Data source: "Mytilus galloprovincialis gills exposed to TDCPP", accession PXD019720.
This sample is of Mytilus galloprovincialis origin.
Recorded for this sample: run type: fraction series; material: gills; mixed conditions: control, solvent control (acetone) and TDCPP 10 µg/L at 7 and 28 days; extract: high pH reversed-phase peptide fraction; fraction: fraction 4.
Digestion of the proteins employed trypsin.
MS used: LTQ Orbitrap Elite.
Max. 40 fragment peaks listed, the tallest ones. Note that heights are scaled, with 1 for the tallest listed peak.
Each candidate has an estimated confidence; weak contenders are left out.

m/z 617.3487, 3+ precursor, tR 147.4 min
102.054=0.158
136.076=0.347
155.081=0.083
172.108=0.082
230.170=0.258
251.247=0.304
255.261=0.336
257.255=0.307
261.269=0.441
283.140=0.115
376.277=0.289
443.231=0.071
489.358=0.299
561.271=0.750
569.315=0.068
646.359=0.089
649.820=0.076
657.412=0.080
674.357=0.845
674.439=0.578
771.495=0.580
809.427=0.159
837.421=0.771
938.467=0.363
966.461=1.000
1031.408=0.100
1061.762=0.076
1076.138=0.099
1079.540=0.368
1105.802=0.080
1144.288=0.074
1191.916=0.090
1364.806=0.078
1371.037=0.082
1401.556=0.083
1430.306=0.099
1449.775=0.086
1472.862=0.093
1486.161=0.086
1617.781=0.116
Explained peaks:
966.461,b6
674.357,b4
837.421,b5
561.271,b3
771.495,y5
674.439,y4
1079.540,b7
938.467,a6
136.076,imm. Y
489.358,y2
376.277,y1
230.170,cleaved tag
809.427,a5
102.054,imm. E
283.140,int(PGQ)
646.359,a4
155.081,int(PG)
657.412,y4-NH3
Proposed peptide: (tmt)-ESDLYELPGQLK(tmt)
Conf.: confident
PTMs: a TMT 6/10/11-plex tag on the N-terminus and a TMT 6/10/11-plex tag on K12
Elemental formula: C78[13C]8H138N16[15N]2O26
Share of listed intensity explained: 71%
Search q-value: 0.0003
Measured neutral mass: 1849.024 Da
Stretches of unproven order: E1-D3, G9-Q10